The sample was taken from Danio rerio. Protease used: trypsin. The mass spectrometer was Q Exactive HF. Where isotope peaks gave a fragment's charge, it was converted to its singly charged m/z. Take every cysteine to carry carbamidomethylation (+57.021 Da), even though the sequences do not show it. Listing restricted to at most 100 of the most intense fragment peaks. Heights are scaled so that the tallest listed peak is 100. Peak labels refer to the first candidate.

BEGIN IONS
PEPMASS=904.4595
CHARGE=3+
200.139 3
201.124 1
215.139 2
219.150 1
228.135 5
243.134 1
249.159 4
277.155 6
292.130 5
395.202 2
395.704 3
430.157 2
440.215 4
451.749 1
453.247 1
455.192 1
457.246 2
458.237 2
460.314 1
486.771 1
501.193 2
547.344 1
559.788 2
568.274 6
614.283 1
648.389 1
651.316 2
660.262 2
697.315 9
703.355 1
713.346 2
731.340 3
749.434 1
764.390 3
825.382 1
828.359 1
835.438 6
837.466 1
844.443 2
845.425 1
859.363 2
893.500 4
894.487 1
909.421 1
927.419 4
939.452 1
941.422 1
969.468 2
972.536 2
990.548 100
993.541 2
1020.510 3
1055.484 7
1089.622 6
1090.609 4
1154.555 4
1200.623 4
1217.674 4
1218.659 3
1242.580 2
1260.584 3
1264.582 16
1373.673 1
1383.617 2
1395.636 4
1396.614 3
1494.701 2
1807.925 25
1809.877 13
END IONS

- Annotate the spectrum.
  internal-VQ-CO (200.139) | internal-TV (201.124) | internal-VQ (228.135) | a_2 (249.159) | b_2 (277.155) | internal-YQ (292.130) | b_3 (440.215) | internal-PVAGGA (453.247) | internal-YYQ (455.192) | y_4 (460.314) | y_10-H2O 2+ (486.771) | y_5 (547.344) | b_4 (568.274) | y_6 (648.389) | y_7 (749.434) | b_6 (764.390) | b_7 (835.438) | y_9 (893.500) | y_10-H2O (972.536) | y_10 (990.548) | b_10 (1020.510) | y_11 (1089.622) | y_12-NH3 (1200.623) | y_12 (1217.674) | b_12 (1264.582) | b_13 (1395.636) | b_14 (1494.701)

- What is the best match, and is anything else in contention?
  #1 IYYQPVAGGAEDMVQVPGSTTSTVLK | 0.99

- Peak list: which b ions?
  b2, b3, b4, b6, b7, b10, b12, b13 and b14.

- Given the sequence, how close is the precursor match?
  Compared with the calculated m/z (904.4581), the error amounts to +1.6 ppm.

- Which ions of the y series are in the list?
  y4, y5, y6, y7, y9, y10, y11 and y12.